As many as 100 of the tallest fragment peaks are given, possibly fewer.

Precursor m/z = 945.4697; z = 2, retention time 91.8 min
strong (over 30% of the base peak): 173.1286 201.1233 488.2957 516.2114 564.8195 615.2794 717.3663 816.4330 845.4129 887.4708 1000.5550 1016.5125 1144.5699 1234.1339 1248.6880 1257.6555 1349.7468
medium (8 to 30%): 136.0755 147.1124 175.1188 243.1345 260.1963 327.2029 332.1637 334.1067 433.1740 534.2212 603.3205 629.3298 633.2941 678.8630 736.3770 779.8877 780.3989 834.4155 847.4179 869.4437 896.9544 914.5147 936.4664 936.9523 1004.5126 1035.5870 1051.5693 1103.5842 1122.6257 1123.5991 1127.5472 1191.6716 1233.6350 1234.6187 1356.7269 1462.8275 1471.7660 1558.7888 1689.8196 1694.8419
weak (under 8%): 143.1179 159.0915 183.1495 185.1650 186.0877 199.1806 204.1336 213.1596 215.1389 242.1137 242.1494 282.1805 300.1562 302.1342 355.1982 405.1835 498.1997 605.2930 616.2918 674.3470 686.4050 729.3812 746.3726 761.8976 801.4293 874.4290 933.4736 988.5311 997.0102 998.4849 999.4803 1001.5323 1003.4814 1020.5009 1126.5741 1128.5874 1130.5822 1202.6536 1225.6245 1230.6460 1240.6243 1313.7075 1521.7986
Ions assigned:
- 147.1124: y_1
- 173.1286: a_2
- 185.1650: internal-VL-CO
- 186.0877: internal-AN
- 201.1233: b_2
- 213.1596: internal-VL
- 242.1494: internal-LQ
- 300.1562: internal-EAV
- 302.1342: internal-SDV
- 332.1637: b_3
- 334.1067: internal-MSD
- 433.1740: internal-MSDV
- 488.2957: y_4
- 516.2114: b_5-H2O
- 534.2212: b_5
- 603.3205: y_5
- 605.2930: a_6
- 615.2794: b_6-H2O
- 629.3298: y_11^2
- 633.2941: b_6
- 678.8630: y_12^2
- 717.3663: y_6
- 736.3770: y_13^2
- 746.3726: b_7
- 779.8877: y_14^2
- 816.4330: y_7
- 845.4129: y_15^2
- 874.4290: b_8
- 887.4708: y_8
- 936.4664: prec-H2O^2
- 936.9523: prec-NH3^2
- 998.4849: y_9-H2O
- 999.4803: y_9-NH3
- 1003.4814: b_9
- 1016.5125: y_9
- 1126.5741: y_10-H2O
- 1127.5472: y_10-NH3
- 1144.5699: y_10
- 1240.6243: y_11-NH3
- 1257.6555: y_11
- 1356.7269: y_12
- 1471.7660: y_13
- 1558.7888: y_14
- 1689.8196: y_15
Candidate sequences:
1. SIMSDVLQEAVNDANRK [99%]
Error: -3.4 ppm
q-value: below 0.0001
Stretches of unproven order: S1-I2, A14-R16

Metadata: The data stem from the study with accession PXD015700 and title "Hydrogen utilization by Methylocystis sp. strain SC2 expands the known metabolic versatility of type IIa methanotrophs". Taxonomy: Methylocystis hydrogenophila. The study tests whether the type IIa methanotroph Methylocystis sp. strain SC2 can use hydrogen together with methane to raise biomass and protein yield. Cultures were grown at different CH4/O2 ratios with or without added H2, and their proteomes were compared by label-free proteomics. The proteins had been digested by trypsin. Instrument used: Q Exactive.